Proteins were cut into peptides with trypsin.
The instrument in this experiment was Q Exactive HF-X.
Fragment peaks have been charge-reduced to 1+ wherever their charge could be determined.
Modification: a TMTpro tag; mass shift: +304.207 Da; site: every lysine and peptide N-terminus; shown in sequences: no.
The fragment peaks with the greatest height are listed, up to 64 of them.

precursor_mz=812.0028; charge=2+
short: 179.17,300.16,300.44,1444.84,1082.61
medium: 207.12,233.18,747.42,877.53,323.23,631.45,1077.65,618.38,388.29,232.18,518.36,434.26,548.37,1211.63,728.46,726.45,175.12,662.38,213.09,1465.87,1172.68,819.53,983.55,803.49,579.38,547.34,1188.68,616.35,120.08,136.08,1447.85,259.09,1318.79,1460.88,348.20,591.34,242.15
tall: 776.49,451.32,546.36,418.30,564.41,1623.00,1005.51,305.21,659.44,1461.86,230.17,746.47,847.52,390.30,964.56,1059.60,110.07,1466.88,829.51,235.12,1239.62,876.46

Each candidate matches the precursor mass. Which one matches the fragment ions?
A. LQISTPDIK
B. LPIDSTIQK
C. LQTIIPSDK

Option A: LQISTPDIK. Matched b and y ion counts: 13 for A, 4 for B and 5 for C.

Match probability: 0.99
Matched peaks: 451.32 = y1 | 564.41 = y2 | 776.49 = y4 | 877.53 = y5 | 964.56 = y6 | 1077.65 = y7 | 418.30 = b1 | 546.36 = b2 | 659.44 = b3 | 746.47 = b4 | 847.52 = b5 | 1059.60 = b7 | 1172.68 = b8 | 1188.68 = y8-NH3 | 728.46 = b4-H2O | 829.51 = b5-H2O | 390.30 = a1 | 518.36 = a2 | 631.45 = a3 | 819.53 = a5 | 803.49 = parent-NH3^2 | 1623.00 = parent | 213.09 = internal-PD | 242.15 = internal-QI | 305.21 = whole tag